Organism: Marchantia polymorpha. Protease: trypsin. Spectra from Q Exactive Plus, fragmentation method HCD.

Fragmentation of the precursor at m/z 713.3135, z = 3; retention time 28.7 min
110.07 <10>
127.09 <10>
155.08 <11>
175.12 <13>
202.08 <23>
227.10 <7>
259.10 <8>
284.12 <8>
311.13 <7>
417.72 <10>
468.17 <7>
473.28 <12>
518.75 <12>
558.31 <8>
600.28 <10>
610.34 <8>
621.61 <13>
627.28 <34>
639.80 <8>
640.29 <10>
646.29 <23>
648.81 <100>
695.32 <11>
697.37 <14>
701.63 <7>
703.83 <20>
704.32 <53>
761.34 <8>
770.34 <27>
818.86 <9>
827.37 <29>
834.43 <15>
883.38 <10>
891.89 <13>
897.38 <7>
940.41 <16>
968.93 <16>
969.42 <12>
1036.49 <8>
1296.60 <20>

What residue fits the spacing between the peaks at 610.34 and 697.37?
The two peaks differ by 87.03; this matches serine (S), residue mass 87.03.

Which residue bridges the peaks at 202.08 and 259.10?
The spacing of 57.02 matches glycine (G), whose residue mass is 57.02.

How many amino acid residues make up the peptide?
19 residues in total.

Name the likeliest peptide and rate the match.
1. SNGPENDQPYSDHSHGIQR: firm, 99%

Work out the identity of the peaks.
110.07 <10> Imm-H
127.09 <10> internal GP-28
155.08 <11> internal GP
175.12 <13> y(1)
202.08 <23> b(2)
227.10 <7> internal PE
259.10 <8> b(3)
284.12 <8> internal GPE
311.13 <7> unknown
417.72 <10> y(7)^2
468.17 <7> b(5)-17
473.28 <12> y(4)
518.75 <12> y(9)^2
558.31 <8> unknown
600.28 <10> y(10)^2
610.34 <8> y(5)
621.61 <13> unknown
627.28 <34> y(16)^3
639.80 <8> y(11)-18^2
640.29 <10> y(11)-17^2
646.29 <23> y(17)^3
648.81 <100> y(11)^2
695.32 <11> unknown
697.37 <14> y(6)
701.63 <7> unknown
703.83 <20> y(12)-18^2
704.32 <53> y(12)-17^2
761.34 <8> y(13)-18^2
770.34 <27> y(13)^2
818.86 <9> y(14)-17^2
827.37 <29> y(14)^2
834.43 <15> y(7)
883.38 <10> y(15)-17^2
891.89 <13> y(15)^2
897.38 <7> unknown
940.41 <16> y(16)^2
968.93 <16> y(17)^2
969.42 <12> unknown
1036.49 <8> y(9)
1296.60 <20> y(11)